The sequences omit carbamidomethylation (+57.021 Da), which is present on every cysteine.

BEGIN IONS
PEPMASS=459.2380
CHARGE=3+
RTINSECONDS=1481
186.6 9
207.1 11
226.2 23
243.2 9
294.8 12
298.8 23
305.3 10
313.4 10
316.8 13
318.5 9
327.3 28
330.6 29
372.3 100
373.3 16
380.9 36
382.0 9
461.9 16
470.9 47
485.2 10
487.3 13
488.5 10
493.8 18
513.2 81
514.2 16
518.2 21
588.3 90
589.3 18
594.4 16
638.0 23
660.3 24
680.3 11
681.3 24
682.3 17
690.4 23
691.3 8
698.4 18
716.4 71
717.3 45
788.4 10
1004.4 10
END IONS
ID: NREIM(+15.99)GATDPKK (0.99)
Formula: C56H98N18O20S
Error: -0.3 ppm
Bond coverage: 5 of 11
Protein match: Nucleoside diphosphate kinase (ndk, Q6MGU4)
Location: 86-97
Precursor neutral mass: 1374.692 Da
Order not shown by the fragments: N1-I4, G6-A7, P10-K12
Peak identities: 372.3 is y3; 588.3 is y5; 513.2 is b4; 716.4 is y7; 330.6 is b5(2+) or y6(2+); 660.3 is b5; 493.8 is b9-H2O(2+); 698.4 is y7-H2O; 589.3 is y5 isotope; 373.3 is y3 isotope; 514.2 is b4 isotope; 487.3 is y4; 294.8 is y5(2+); 788.4 is b7; 1004.4 is b9; 243.2 is a2

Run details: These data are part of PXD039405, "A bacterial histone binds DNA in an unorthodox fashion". The sample: organism: Bdellovibrio bacteriovorus; material: cells; extract: sucrose gradient top fraction (soluble cytosolic proteins); method: LTQ Orbitrap Velos, CID, 120 min stepped gradient. Protein digestion was performed with trypsin. Fragmentation used: CID. The fragment scans are low resolution (about ±0.5 m/z).